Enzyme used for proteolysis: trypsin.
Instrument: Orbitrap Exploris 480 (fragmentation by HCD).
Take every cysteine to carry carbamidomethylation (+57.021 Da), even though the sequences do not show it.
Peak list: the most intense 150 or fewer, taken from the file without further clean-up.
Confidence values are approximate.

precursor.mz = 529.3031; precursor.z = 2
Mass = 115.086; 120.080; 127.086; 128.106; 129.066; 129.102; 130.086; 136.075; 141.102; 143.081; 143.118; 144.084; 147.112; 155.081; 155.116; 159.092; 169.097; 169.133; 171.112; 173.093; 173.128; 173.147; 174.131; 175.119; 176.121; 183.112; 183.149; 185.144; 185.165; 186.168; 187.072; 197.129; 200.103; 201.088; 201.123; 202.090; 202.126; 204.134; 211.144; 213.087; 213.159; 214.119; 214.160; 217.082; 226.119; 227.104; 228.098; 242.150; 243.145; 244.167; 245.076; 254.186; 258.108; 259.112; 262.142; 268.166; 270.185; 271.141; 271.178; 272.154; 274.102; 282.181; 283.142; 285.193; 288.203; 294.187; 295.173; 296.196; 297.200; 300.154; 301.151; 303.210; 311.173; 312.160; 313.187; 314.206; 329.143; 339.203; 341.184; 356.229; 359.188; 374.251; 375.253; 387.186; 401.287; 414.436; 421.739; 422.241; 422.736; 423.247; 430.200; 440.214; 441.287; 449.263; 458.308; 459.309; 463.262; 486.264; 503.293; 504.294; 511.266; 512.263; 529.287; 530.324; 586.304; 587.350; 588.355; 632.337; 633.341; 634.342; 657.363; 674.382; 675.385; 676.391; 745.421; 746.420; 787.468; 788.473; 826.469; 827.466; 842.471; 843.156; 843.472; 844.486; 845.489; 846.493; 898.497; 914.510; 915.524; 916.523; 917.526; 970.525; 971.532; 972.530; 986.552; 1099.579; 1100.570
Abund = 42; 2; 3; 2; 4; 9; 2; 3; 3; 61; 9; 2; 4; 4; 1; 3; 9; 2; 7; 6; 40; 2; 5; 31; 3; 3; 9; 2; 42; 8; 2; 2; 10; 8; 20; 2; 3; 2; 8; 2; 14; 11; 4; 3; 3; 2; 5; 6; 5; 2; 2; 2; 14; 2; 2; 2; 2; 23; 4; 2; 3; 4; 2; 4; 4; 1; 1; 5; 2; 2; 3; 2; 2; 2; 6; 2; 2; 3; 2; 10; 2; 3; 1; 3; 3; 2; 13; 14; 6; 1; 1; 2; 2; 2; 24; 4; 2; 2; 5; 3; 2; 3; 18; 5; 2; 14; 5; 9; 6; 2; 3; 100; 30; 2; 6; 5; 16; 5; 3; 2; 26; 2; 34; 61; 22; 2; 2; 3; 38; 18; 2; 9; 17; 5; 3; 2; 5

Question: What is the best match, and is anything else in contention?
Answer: AAAGISEGLIR
Confidence: 99%
Other possibilities: n/a

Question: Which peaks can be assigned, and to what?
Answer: y1 at 175.12 | y2 at 288.20 | y3 at 401.29 | y4 at 458.31 | y5 at 587.35 | y6 at 674.38 | y7 at 787.47 | y8 at 844.49 | y9 at 915.52 | b2 at 143.08 | b3 at 214.12 | b4 at 271.14 | y2-NH3 at 271.18 | y8-H2O at 826.47 | y9-NH3 at 898.50 | y9-H2O 2+ at 449.26 | a2 at 115.09 | a4 at 243.15 | int(AG) at 129.07 | int(GI-CO) at 143.12 | int(GI) at 171.11 | int(IS-CO) at 173.13 | int(IS-H2O) at 183.11 | int(EG) at 187.07 | int(AAG) at 200.10 | int(IS) at 201.12 | int(SE) at 217.08 | int(AGI) at 242.15 | int(SEG) at 274.10 | int(EGL) at 300.15 | int(AAGI) at 313.19 | int(GISE) at 387.19 | b2 isotope at 144.08 | int(IS-CO) isotope at 174.13 | y1 isotope at 176.12 | int(IS) isotope at 202.13 | y4 isotope at 459.31 | y5 isotope at 588.36 | y6 isotope at 675.39 | y6 2nd isotope at 676.39 | y7 isotope at 788.47 | y8-H2O isotope at 827.47 | y8 isotope at 845.49 | y8 2nd isotope at 846.49 | y9 isotope at 916.52 | y9 2nd isotope at 917.53

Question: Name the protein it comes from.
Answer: O-succinylhomoserine sulfhydrylase (metB, Q1LKJ0), residues 371 to 381.

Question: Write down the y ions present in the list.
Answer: y1, y2, y3, y4, y5, y6, y7, y8 and y9.

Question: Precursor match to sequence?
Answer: m/z calculated: 529.3037. Resulting error: -1.0 ppm.